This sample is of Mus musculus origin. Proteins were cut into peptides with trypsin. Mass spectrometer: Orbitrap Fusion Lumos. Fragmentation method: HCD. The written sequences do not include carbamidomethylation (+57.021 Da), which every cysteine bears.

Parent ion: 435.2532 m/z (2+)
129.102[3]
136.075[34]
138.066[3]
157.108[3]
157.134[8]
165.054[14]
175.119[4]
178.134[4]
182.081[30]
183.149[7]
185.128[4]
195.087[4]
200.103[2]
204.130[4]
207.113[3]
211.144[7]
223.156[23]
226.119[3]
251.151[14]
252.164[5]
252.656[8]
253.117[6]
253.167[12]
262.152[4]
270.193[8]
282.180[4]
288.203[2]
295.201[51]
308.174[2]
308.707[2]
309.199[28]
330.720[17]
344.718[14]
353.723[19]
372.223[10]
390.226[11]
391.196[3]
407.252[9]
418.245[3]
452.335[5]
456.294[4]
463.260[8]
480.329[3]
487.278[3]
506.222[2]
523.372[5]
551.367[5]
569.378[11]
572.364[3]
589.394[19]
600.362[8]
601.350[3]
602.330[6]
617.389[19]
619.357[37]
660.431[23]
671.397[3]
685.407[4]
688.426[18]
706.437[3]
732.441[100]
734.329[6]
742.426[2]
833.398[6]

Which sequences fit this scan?
HLRPLAY
Certainty: near certain

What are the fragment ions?
182.081 [y1]; 253.117 [y2]; 463.260 [y4]; 619.357 [y5]; 732.441 [y6]; 251.151 [b2]; 407.252 [b3]; 252.656 [b4++]; 617.389 [b5]; 309.199 [b5++]; 688.426 [b6]; 344.718 [b6++]; 602.330 [y5-NH3]; 390.226 [b3-NH3]; 487.278 [b4-NH3]; 600.362 [b5-NH3]; 671.397 [b6-NH3]; 223.156 [a2]; 589.394 [a5]; 660.431 [a6]; 157.134 [int. LA-CO]; 183.149 [int. PL-CO]; 185.128 [int. LA]; 211.144 [int. PL]; 270.193 [int. LR]; 282.180 [int. PLA]; 480.329 [int. LRPL]; 136.075 [immonium Y]